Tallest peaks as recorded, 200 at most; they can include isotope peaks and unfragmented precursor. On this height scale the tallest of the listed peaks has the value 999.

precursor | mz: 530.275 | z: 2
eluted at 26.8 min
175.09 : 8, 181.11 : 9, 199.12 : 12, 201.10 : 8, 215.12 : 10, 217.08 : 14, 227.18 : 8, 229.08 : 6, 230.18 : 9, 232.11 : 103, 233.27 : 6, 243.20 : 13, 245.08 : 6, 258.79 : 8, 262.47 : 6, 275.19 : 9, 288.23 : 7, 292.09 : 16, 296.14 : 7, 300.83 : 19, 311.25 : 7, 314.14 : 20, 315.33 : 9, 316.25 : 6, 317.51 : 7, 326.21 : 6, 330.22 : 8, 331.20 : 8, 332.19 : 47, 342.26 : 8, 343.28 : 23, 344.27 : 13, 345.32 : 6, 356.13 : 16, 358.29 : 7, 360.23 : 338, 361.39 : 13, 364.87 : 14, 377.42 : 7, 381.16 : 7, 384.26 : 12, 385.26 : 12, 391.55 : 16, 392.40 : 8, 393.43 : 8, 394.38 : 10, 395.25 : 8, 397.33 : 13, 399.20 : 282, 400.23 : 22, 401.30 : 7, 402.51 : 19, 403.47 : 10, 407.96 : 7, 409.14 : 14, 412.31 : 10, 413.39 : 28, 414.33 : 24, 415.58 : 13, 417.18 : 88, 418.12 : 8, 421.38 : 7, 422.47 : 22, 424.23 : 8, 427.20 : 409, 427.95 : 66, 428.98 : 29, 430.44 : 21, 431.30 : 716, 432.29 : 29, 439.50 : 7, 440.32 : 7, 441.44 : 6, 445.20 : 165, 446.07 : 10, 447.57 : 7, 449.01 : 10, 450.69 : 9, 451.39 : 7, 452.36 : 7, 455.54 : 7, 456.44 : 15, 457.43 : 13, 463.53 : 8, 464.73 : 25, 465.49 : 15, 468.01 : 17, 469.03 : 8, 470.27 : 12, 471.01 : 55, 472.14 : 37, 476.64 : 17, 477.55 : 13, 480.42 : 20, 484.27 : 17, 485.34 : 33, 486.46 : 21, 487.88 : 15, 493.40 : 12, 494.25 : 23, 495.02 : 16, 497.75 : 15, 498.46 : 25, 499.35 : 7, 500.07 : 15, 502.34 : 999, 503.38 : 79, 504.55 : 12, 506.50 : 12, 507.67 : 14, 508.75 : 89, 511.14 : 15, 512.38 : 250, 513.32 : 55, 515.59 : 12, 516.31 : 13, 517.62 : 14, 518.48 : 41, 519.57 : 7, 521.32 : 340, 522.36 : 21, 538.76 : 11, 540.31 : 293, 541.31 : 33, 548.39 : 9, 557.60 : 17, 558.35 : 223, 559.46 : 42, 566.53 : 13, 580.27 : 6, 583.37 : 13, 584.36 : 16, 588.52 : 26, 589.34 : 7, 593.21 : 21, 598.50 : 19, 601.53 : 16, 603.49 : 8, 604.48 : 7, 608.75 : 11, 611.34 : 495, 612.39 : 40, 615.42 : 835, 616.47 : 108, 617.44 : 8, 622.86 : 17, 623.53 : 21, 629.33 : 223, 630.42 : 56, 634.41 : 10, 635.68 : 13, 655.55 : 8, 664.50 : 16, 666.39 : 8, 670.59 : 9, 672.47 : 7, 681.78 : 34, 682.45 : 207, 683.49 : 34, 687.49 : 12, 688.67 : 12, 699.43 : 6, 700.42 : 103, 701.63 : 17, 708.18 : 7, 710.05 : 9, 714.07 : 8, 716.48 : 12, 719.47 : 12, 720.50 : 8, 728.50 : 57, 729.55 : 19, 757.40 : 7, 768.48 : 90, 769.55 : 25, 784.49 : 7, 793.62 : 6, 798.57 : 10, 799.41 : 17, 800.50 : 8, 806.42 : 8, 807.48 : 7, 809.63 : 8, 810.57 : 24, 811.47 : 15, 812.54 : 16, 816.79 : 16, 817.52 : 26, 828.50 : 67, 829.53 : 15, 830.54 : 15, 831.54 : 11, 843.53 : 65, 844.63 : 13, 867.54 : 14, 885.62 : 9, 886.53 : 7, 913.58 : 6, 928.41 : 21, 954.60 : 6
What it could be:
#1 ESDILAAQGR	99%
PTMs: none; Elemental formula: C43H74N14O17; Backbone bonds with an ion: 7 of 9; Observed mass: 1058.535 Da
Annotation: 232.11 [y2+] | 360.23 [y3+] | 431.30 [y4+] | 502.34 [y5+] | 615.42 [y6+] | 728.50 [y7+] | 843.53 [y8+] | 332.19 [b3+] | 445.20 [b4+] | 558.35 [b5+] | 629.33 [b6+] | 700.42 [b7+] | 828.50 [b8+] | 343.28 [y3-NH3+] | 485.34 [y5-NH3+] | 427.20 [b4-H2O+] | 540.31 [b5-H2O+] | 611.34 [b6-H2O+] | 682.45 [b7-H2O+] | 417.18 [a4+] | 521.32 [prec-H2O++] | 361.39 [y3+ M+1] | 432.29 [y4+ M+1] | 446.07 [b4+ M+1] | 503.38 [y5+ M+1] | 541.31 [b5-H2O+ M+1] | 559.46 [b5+ M+1] | 612.39 [b6-H2O+ M+1] | 616.47 [y6+ M+1] | 630.42 [b6+ M+1] | 683.49 [b7-H2O+ M+1] | 729.55 [y7+ M+1] | 829.53 [b8+ M+1] | 844.63 [y8+ M+1]

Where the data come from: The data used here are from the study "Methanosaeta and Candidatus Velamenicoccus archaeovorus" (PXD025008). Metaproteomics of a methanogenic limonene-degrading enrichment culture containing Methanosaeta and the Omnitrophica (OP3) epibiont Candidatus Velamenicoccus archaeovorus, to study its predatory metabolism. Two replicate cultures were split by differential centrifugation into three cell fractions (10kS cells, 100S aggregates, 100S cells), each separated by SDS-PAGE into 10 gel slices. Digested with trypsin. Spectra were recorded on LTQ Orbitrap Velos using CID fragmentation. Fragment tolerance: 0.5 m/z.